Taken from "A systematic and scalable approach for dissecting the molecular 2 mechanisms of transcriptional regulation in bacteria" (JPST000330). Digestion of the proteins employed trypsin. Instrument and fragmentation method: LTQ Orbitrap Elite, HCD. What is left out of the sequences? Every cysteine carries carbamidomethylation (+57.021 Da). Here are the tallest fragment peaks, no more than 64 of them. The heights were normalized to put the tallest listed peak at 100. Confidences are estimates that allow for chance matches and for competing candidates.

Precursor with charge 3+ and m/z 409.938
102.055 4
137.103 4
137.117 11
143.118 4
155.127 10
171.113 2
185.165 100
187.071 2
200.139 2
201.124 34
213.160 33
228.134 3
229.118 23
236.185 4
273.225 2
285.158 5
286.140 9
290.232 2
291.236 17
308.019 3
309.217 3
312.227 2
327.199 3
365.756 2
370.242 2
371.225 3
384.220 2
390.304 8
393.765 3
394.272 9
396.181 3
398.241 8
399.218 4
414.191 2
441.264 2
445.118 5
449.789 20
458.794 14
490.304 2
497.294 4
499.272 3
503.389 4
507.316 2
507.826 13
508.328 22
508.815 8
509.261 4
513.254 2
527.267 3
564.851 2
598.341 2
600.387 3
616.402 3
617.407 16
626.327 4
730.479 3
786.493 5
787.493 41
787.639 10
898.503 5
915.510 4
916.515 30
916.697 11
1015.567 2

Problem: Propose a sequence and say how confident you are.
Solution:
  VIVEGINLVK[Label:13C(6)15N(2)]K[Label:13C(6)15N(2)] (secure)

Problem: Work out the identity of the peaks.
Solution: imm E 102.055 | y(1)-H2O 137.117 | GI-CO internal 143.118 | y(1) 155.127 | GI internal 171.113 | a(2) 185.165 | EG internal 187.071 | IN-CO internal 200.139 | VE-CO internal 201.124 | b(2) 213.160 | IN internal 228.134 | VE internal 229.118 | VK[Label:13C(6)15N(2)] internal 236.185 | y(2)-H2O 273.225 | GIN internal 285.158 | VEG internal 286.140 | y(2) 291.236 | y(5) 2+ 309.217 | b(3) 312.227 | NLV internal 327.199 | y(6) 2+ 365.756 | y(3) 390.304 | y(7) 2+ 394.272 | GINL internal 398.241 | IVEG internal 399.218 | EGIN internal 414.191 | b(4) 441.264 | y(8)-H2O 2+ 449.789 | y(8) 2+ 458.794 | y(4) 503.389 | y(9) 2+ 508.328

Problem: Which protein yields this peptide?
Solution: Large ribosomal subunit protein uL24 (rplX, P60625), residues 34 to 44.

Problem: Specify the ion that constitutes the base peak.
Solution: The signal at m/z 185.165 is annotated a(2): the first 2 residues (VI), charge 1+, minus CO.

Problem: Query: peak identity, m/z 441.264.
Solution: The ion b(4) gives the peak at m/z 441.264; it corresponds to the first 4 residues (VIVE), charge 1+.